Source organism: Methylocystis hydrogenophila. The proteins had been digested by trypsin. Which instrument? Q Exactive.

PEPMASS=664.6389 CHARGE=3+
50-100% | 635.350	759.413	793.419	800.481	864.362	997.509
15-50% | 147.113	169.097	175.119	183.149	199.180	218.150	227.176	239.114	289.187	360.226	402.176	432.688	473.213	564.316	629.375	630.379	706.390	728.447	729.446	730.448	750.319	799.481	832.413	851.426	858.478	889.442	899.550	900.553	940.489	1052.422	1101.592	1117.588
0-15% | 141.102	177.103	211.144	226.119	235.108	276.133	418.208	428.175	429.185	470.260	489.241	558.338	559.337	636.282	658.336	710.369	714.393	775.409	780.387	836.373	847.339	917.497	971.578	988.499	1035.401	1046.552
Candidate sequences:
  THYAYNNMGFSAAGFAAAK: almost certain, 99%
Elemental formula: C90H126N24O26S; Theoretical neutral mass: 1990.8996 Da; Precursor error: -2.4 ppm; Share of listed intensity explained: 46%; Bond coverage: 16 of 18; Measured neutral mass: 1990.895 Da; Order taken from the database: T1-H2, G14-F15
Ions assigned:
147.113  y1
218.150  y2
235.108  internal-YA
239.114  b2
276.133  internal-AGF
289.187  y3
360.226  y4
402.176  b3
432.688  b7(2+)
473.213  b4
564.316  y6
635.350  y7
636.282  b5
706.390  y8
750.319  b6
775.409  y9-18
793.419  y9
836.373  a7
847.339  b7-17
864.362  b7
940.489  y10
997.509  y11
1035.401  b9-17
1052.422  b9
Another precursor seems to contribute: DSGPAVAVAAGLAAR (2+), giving y1 175.119, b5 428.175, y6 558.338, y7 629.375, y9 799.481